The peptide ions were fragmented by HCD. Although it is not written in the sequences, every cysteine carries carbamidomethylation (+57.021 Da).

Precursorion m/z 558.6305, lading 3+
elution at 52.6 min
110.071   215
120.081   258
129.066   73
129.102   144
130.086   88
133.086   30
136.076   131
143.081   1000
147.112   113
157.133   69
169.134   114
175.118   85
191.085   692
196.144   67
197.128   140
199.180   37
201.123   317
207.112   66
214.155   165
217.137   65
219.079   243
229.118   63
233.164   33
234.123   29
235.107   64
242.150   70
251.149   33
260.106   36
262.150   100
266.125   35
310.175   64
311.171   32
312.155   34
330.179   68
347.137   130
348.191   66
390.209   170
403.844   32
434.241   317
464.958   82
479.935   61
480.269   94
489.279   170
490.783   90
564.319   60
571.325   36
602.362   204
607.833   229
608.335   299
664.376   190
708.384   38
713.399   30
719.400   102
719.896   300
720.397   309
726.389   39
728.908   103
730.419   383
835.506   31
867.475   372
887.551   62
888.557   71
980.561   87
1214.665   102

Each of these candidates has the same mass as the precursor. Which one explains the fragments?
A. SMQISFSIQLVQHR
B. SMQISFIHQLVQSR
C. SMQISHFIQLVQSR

Choose B, SMQISFIHQLVQSR.

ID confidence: 99%
Matched peaks:
mz,ion
110.07,imm. H
120.08,imm. F
175.12,y1
191.09,a2
201.12,int IS
207.11,int SF-28
214.16,int QI-28
219.08,b2
235.11,int SF
242.15,int QI
251.15,int IH
260.11,int MQ
262.15,y2
266.13,int HQ
330.18,int ISF-18
347.14,b3
348.19,int ISF
390.21,y3
434.24,y7(2+)
489.28,y4
490.78,y8(2+)
564.32,y9(2+)
602.36,y5
607.83,y10(2+)
608.34,y10(2+) isotope
664.38,y11(2+)
713.40,y6-17
719.40,y12-18(2+)
719.90,y12-17(2+)
720.40,y12-17(2+) isotope
730.42,y6
867.48,y7
980.56,y8
1214.67,y10